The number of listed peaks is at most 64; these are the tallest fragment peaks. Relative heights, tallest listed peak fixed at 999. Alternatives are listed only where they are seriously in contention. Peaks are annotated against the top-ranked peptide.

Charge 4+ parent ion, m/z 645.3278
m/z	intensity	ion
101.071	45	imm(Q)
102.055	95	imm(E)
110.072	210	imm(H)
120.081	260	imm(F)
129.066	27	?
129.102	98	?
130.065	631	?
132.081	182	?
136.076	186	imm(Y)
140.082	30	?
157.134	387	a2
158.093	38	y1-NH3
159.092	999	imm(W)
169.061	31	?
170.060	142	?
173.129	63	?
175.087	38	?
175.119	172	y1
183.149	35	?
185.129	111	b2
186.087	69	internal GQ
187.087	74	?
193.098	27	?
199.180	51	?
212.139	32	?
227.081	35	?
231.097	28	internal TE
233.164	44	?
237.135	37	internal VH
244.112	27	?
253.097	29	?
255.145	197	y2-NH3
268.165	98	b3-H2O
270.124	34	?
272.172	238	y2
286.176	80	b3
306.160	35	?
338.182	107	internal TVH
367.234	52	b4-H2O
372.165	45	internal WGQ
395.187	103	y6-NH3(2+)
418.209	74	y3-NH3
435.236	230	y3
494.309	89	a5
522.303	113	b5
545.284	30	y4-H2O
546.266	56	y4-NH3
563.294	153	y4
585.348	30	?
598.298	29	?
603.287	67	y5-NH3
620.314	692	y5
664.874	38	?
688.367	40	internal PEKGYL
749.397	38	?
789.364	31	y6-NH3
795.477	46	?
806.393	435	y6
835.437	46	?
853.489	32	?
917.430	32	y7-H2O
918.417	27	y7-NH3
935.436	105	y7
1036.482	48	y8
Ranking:
1. AITVHPEKGYLFWTEWGQYPR [0.99]
Mods: none
Molecular formula: C124H172N30O31
Backbone bonds with an ion: 11 of 20
Organism: Homo sapiens
Neutral mass: 2577.282 Da
Residues whose order the peaks leave open: A1-I2, V4-H5, P6-W13

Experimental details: Species sampled: Homo sapiens. Conditions of this sample: material: primary fibroblasts; treatment: untreated control; extract: cytoplasmic fraction; method: LC-MS/MS data-dependent, Q Exactive, label-free. Enzyme used for proteolysis: trypsin. The technique used to fragment the peptides was HCD.